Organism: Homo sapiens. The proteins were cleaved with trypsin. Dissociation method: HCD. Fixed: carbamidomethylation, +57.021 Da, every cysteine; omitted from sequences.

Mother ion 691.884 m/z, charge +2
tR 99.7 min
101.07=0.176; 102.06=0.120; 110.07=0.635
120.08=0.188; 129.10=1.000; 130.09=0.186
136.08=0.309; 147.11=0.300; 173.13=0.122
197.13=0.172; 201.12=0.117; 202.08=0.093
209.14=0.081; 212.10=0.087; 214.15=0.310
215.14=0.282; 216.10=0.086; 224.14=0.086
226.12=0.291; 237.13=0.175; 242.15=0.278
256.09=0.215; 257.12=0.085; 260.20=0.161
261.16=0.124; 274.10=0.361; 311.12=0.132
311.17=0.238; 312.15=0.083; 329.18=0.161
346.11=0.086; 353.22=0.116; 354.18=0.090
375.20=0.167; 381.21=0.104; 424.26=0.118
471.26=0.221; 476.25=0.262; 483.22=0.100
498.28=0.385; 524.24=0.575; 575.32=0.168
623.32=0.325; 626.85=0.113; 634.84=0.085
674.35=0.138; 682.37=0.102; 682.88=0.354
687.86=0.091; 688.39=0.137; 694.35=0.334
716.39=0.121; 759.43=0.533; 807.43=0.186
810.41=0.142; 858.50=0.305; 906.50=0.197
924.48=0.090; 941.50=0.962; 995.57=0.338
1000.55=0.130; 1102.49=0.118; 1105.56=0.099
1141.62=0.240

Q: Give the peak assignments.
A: 260.20 y2 +KI, 716.39 y6, 941.50 y8 +PQ, 471.26 y8++, 1141.62 y10 +SL, 242.15 b2 +QL, 329.18 b3 +S, 924.48 b8, 224.14 b2-H2O, 311.17 b3-H2O, 312.15 b3-NH3, 424.26 b4-H2O, 1105.56 b10-H2O, 101.07 a1, 214.15 a2, 682.88 p-H2O++, 354.18 PQQ internal, 483.22 PQQE internal, 102.06 imm. E

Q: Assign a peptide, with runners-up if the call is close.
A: QLSLPQQEAQKI - firm

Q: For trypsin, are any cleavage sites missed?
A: n = 1; after K11.